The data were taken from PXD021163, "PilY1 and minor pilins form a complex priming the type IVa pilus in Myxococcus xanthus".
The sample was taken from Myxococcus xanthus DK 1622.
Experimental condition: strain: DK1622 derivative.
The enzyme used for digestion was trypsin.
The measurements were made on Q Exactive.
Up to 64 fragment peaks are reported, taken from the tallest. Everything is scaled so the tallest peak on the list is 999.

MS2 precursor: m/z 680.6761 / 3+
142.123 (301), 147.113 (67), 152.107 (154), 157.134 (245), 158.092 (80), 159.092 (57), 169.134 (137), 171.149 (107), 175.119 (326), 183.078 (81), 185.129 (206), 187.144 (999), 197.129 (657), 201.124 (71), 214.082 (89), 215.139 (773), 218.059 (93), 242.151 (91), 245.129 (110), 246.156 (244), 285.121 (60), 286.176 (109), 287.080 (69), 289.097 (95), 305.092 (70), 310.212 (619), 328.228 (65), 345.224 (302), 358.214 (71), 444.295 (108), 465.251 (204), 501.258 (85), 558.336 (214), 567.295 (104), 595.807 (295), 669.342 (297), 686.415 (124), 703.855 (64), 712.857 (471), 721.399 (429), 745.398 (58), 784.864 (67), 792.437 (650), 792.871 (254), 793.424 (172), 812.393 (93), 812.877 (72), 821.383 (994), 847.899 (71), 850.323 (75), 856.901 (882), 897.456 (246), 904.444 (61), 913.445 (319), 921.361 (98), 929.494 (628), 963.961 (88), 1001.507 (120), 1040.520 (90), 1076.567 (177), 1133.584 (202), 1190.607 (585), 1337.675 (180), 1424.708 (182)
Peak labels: 175.119 y1, 345.224 y3, 444.295 y4, 558.336 y5, 721.399 y6, 792.437 y7, 929.494 y8, 465.251 y8²⁺, 1076.567 y9, 1133.584 y10, 567.295 y10²⁺, 1190.607 y11, 595.807 y11²⁺, 1337.675 y12, 669.342 y12²⁺, 1424.708 y13, 712.857 y13²⁺, 792.871 y14²⁺, 821.383 y15²⁺, 856.901 y16²⁺, 913.445 y17²⁺, 963.961 y18²⁺, 215.139 b2, 158.092 y1-NH3, 703.855 y13-H2O²⁺, 812.877 y15-NH3²⁺, 847.899 y16-H2O²⁺, 904.444 y17-H2O²⁺, 197.129 b2-H2O, 310.212 b3-H2O, 187.144 a2, 157.134 int. LA-CO, 185.129 int. LA, 218.059 int. GC(+57.02), 242.151 int. LAG, 286.176 int. TLA, 287.080 int. GC(+57.02)S-H2O, 289.097 int. AGC(+57.02), 305.092 int. GC(+57.02)S
Ranked matches: {"LTLAGC(+57.02)SFGGFHAYNVGLR": 0.99}
Modifications: carbamidomethylation on C6; Intensity explained: 81%; From protein: Esterase (MXAN_7021, Q1CWT9); Observed mass: 2039.006 Da; Order taken from the database: G17-L18